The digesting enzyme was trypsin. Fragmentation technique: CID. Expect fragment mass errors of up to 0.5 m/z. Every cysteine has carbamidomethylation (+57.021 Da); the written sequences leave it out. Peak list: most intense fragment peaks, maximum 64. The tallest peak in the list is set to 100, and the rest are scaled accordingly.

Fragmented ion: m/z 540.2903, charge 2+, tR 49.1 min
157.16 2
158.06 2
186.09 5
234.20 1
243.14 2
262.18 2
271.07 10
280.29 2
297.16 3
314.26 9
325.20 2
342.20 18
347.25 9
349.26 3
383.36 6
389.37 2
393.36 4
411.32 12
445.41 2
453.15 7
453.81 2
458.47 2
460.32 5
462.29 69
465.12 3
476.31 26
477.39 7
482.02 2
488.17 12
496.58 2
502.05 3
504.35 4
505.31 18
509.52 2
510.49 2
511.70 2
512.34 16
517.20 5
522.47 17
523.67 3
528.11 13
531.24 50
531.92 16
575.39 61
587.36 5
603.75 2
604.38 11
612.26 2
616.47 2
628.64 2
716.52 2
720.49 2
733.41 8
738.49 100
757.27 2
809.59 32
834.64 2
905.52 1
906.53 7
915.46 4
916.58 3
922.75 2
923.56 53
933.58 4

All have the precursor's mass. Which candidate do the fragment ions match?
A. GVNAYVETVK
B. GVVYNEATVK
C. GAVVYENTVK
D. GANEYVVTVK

Candidate A, GVNAYVETVK. Matched b and y ion counts: 16 for A, 8 for B, 6 for C and 7 for D.

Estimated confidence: very strong, 99%
Annotation:
b2: 157.16
a3: 243.14
b3: 271.07
a4: 314.26
b4-NH3: 325.20
b4: 342.20
y3: 347.25
y8^2+: 462.29
y4: 476.31
b5: 505.31
p-H2O^2+: 531.24
y5: 575.39
b6-NH3: 587.36
b6: 604.38
b7: 733.41
y6: 738.49
y7: 809.59
y8-NH3: 906.53
b9-H2O: 915.46
y8: 923.56
b9: 933.58